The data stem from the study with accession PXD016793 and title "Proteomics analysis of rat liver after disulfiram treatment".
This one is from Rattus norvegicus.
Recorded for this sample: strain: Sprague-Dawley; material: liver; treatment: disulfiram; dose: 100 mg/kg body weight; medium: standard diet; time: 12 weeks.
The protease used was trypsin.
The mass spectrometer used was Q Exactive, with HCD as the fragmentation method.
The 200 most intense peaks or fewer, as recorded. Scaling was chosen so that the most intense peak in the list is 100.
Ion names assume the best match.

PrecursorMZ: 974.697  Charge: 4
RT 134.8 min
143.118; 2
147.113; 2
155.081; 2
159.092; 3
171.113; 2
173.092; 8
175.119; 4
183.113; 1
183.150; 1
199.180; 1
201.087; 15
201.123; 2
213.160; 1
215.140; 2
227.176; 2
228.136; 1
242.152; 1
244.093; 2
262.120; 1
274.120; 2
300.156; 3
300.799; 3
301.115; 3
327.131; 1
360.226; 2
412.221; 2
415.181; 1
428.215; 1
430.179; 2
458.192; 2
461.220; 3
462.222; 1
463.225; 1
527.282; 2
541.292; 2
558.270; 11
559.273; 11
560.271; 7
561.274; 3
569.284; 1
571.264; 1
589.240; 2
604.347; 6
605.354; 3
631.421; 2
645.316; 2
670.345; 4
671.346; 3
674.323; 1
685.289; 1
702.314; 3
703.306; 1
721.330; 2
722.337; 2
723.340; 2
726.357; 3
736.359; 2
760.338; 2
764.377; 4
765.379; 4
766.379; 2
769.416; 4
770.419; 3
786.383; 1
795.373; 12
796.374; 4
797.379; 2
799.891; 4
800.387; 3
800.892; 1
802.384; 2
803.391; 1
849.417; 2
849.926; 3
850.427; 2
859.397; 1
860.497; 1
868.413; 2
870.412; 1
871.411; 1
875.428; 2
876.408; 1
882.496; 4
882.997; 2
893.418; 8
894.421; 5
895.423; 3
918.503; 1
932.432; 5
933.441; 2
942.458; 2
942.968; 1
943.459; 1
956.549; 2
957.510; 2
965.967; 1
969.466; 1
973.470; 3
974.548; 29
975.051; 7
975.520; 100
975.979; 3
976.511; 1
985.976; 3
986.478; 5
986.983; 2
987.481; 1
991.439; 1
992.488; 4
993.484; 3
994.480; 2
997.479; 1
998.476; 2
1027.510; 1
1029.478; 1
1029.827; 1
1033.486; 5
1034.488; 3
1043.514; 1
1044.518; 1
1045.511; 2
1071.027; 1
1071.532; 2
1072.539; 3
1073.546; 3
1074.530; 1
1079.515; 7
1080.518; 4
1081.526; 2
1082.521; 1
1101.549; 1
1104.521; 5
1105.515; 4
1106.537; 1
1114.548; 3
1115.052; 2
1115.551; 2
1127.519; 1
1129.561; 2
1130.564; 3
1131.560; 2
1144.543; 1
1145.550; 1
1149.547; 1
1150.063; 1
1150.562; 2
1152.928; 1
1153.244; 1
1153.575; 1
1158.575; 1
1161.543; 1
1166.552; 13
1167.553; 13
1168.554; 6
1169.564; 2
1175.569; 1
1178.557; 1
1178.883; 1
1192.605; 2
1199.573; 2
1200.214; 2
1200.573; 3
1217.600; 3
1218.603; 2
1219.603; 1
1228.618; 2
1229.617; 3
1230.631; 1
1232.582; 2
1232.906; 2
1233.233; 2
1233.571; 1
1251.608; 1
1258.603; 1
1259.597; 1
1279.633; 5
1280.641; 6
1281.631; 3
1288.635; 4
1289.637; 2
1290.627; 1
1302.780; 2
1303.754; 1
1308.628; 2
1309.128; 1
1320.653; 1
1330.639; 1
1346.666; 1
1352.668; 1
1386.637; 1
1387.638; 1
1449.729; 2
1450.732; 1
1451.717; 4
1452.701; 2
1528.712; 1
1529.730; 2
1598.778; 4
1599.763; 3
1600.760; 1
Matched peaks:
m/z 159.092: immonium W
m/z 173.092: a2
m/z 175.119: y1
m/z 201.087: b2
m/z 300.156: b3
m/z 415.181: b4
m/z 569.284: y4
m/z 726.357: y12++
m/z 795.373: y6
m/z 796.374: y6 isotope
m/z 797.379: y6 2nd isotope
m/z 799.891: y13++
m/z 800.387: y13++ isotope
m/z 800.892: y13++ 2nd isotope
m/z 849.417: y14++
m/z 849.926: y14++ isotope
m/z 850.427: y14++ 2nd isotope
m/z 932.432: y7
m/z 933.441: y7 isotope
m/z 942.458: y15++
m/z 942.968: y15++ isotope
m/z 985.976: y16++
m/z 986.478: y16++ isotope
m/z 986.983: y16++ 2nd isotope
m/z 987.481: y16++ 3rd isotope
m/z 1029.478: y27+++
m/z 1033.486: y8
m/z 1034.488: y8 isotope
m/z 1071.027: y18++
m/z 1071.532: y18++ isotope
m/z 1104.521: y9
m/z 1105.515: y9 isotope
m/z 1114.548: y19++
m/z 1115.052: y19++ isotope
m/z 1115.551: y19++ 2nd isotope
m/z 1127.519: y29+++
m/z 1150.063: y20++
m/z 1150.562: y20++ isotope
m/z 1199.573: y10-H2O
m/z 1200.573: y21++
m/z 1217.600: y10
m/z 1218.603: y10 isotope
m/z 1219.603: y10 2nd isotope
m/z 1232.582: y32+++
m/z 1232.906: y32+++ isotope
m/z 1233.233: y32+++ 2nd isotope
m/z 1233.571: y32+++ 3rd isotope
m/z 1288.635: y11
m/z 1289.637: y11 isotope
m/z 1308.628: y23++
m/z 1309.128: y23++ isotope
m/z 1451.717: y12
m/z 1598.778: y13
Peptide call: AEVDTFM[Oxidation]FEGHDTTASGISWVFYALATHPEHQER, probability 99%
PTMs: oxidation on M7
Formula: C174H247N45O56S
Matched intensity: 25%
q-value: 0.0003
Observed mass: 3894.759 Da
Residues whose order the peaks leave open: A1-E2, F6-M7, F8-H11, D12-T13, G17-I18, P29-E30, H31-E33